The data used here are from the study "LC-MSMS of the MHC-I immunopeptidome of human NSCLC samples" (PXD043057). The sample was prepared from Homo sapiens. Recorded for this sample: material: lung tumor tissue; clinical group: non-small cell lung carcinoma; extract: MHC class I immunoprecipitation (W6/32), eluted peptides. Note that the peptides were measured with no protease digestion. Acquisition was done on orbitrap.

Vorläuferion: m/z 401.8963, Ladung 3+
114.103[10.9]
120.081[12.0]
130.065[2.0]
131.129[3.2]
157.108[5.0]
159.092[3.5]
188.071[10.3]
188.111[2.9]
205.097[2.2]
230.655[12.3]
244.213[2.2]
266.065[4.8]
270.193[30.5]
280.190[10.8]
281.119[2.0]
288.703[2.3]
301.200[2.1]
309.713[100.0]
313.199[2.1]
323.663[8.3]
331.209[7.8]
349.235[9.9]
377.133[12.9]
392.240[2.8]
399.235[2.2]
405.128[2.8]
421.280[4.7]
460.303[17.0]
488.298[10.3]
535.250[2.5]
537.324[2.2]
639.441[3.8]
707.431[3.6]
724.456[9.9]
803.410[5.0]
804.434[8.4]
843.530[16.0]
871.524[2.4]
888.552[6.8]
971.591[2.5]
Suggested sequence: RRALGIGFQW - fairly high, 90%
Elemental formula: C56H86N18O12
Monoisotopic mass: 1202.6673 Da
Matched intensity: 17%
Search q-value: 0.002
Protein: Anthrax toxin receptor 1 (ANTXR1, Q9H6X2)
Location: 6-15
Protein's organism: Homo sapiens
Neutral mass: 1202.667 Da
Peaks accounted for: y(1) 205.097 | b(2)^2+ 157.108 | b(7) 724.456 | b(8) 871.524 | y(7)-NH3 803.410 | b(5)-NH3 537.324 | b(7)-NH3 707.431 | a(8) 843.530 | imm(F) 120.081 | imm(W) 159.092